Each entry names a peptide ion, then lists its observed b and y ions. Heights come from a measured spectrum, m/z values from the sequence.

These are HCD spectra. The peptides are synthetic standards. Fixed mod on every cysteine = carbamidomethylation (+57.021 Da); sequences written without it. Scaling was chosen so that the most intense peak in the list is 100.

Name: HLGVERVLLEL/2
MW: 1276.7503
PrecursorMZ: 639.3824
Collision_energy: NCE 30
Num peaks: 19
132.102 2 y1+
251.150 75 b2+
261.145 2 y2+
308.172 4 b3+
374.229 2 y3+
396.230 3 b7++
407.240 3 b4+
452.772 12 b8++
509.314 20 b9++
536.283 2 b5+
573.835 36 b10++
742.482 3 y6+
791.452 2 b7+
871.525 6 y7+
904.536 6 b8+
970.593 4 y8+
1017.620 8 b9+
1027.615 100 y9+
1140.699 37 y10+

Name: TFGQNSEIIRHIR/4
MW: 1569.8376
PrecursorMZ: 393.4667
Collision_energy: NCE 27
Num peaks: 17
175.119 13 y1+
249.123 21 b2+
269.849 3 y6+++
288.203 2 y2+
291.185 5 y4++
306.145 5 b3+
341.873 5 y8+++
347.727 30 y5++
404.269 100 y6++
425.262 6 y3+
434.203 7 b4+
468.791 72 y7++
490.604 2 y12+++
512.307 50 y8++
548.246 6 b5+
569.328 55 y9++
661.868 14 y11++

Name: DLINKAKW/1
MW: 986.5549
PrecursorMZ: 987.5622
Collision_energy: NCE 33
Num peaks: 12
229.118 63 b2+
333.192 16 y2+
342.202 44 b3+
404.229 9 y3+
456.245 19 b4+
532.324 18 y4+
584.340 12 b5+
646.367 17 y5+
655.377 100 b6+
759.451 4 y6+
783.472 17 b7+
872.535 5 y7+

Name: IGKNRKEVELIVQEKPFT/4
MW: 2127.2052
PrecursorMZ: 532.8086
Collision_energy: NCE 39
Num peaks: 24
120.066 20 y1+
171.113 4 b2+
267.134 10 y2+
299.208 1 b3+
349.227 1 b6++
364.187 40 y3+
389.900 2 b10+++
413.251 3 b4+
413.748 8 b7++
463.283 16 b8++
492.282 15 y4+
527.804 68 b9++
569.352 3 b5+
584.346 100 b10++
621.324 11 y5+
640.888 27 b11++
690.422 2 b12++
697.447 3 b6+
749.383 9 y6+
826.489 6 b7+
848.451 4 y7+
925.558 5 b8+
1054.600 16 b9+
1167.684 8 b10+

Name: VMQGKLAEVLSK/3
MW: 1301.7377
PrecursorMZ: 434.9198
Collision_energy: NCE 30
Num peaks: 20
147.113 37 y1+
231.116 23 b2+
234.145 100 y2+
347.229 40 y3+
359.175 4 b3+
429.231 4 b8++
444.282 13 y8++
446.297 33 y4+
472.792 29 y9++
536.822 38 y10++
544.291 6 b5+
575.340 31 y5+
602.342 88 y11++
646.377 69 y6+
657.375 4 b6+
759.461 62 y7+
857.455 12 b8+
887.556 12 y8+
944.578 42 y9+
1072.636 4 y10+

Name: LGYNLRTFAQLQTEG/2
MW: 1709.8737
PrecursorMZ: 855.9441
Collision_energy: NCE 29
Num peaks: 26
171.113 6 b2+
205.082 9 y2+
306.130 47 y3+
334.176 4 b3+
434.188 18 y4+
448.219 10 b4+
518.782 5 b9++
547.272 8 y5+
561.303 5 b5+
582.812 68 b10++
639.354 30 b11++
675.331 3 y6+
689.360 4 y12++
703.383 23 b12++
717.404 21 b6+
753.907 23 b13++
818.452 14 b7+
965.520 27 b8+
994.484 4 y9+
1036.557 51 b9+
1150.585 8 y10+
1164.616 100 b10+
1263.669 6 y11+
1277.700 79 b11+
1405.759 52 b12+
1506.806 4 b13+

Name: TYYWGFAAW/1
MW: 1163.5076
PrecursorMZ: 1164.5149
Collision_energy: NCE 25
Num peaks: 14
205.097 11 y1+
265.118 30 b2+
276.134 53 y2+
347.171 55 y3+
428.182 79 b3+
494.240 19 y4+
551.261 16 y5+
614.261 40 b4+
671.282 44 b5+
737.341 61 y6+
818.351 65 b6+
889.388 100 b7+
900.404 30 y7+
960.425 87 b8+

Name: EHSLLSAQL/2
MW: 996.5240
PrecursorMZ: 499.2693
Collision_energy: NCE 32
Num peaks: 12
132.102 100 y1+
260.160 15 y2+
267.109 37 b2+
334.174 6 b6++
354.141 38 b3+
369.693 10 b7++
418.230 8 y4+
467.225 46 b4+
580.309 70 b5+
667.341 46 b6+
738.378 49 b7+
866.437 33 b8+

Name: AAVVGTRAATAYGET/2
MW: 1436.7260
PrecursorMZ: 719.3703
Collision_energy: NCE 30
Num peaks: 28
120.066 22 y1+
143.081 14 b2+
242.150 68 b3+
249.108 11 y2+
306.130 12 y3+
341.218 13 b4+
363.716 2 b8++
398.240 3 b5+
399.235 1 b9++
449.759 9 b10++
469.193 18 y4+
485.277 5 b11++
540.230 3 y5+
595.320 4 b13++
641.278 4 y6+
655.389 11 b7+
726.426 10 b8+
797.463 36 b9+
898.510 34 b10+
939.453 5 y9+
969.548 100 b11+
1040.501 7 y10+
1097.522 47 y11+
1132.611 72 b12+
1189.632 47 b13+
1196.591 25 y12+
1295.659 4 y13+
1318.675 11 b14+

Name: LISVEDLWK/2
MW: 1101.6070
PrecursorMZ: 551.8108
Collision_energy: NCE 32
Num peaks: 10
147.113 3 y1+
227.175 20 b2+
314.207 3 b3+
333.192 17 y2+
446.276 6 y3+
561.303 6 y4+
690.346 11 y5+
789.414 8 y6+
876.446 100 y7+
989.530 7 y8+

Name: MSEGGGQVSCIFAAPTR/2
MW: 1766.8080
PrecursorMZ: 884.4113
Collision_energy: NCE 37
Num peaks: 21
175.119 21 y1+
219.080 9 b2+
276.167 4 y2+
373.219 52 y3+
444.257 30 y4+
462.165 2 b5+
515.294 26 y5+
519.187 2 b6+
647.245 2 b7+
662.362 41 y6+
746.314 2 b8+
775.446 17 y7+
935.477 28 y8+
1022.509 100 y9+
1121.577 48 y10+
1249.636 12 y11+
1306.657 15 y12+
1363.679 14 y13+
1420.700 24 y14+
1549.743 4 y15+
1636.775 2 y16+

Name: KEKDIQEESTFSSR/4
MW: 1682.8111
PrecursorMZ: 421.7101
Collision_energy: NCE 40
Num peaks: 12
175.119 52 y1+
248.629 2 y4++
258.145 4 b2+
262.151 20 y2+
307.679 3 b5++
349.183 100 y3+
436.230 2 b7++
496.251 33 y4+
501.267 4 b4+
597.299 4 y5+
742.409 5 b6+
871.452 3 b7+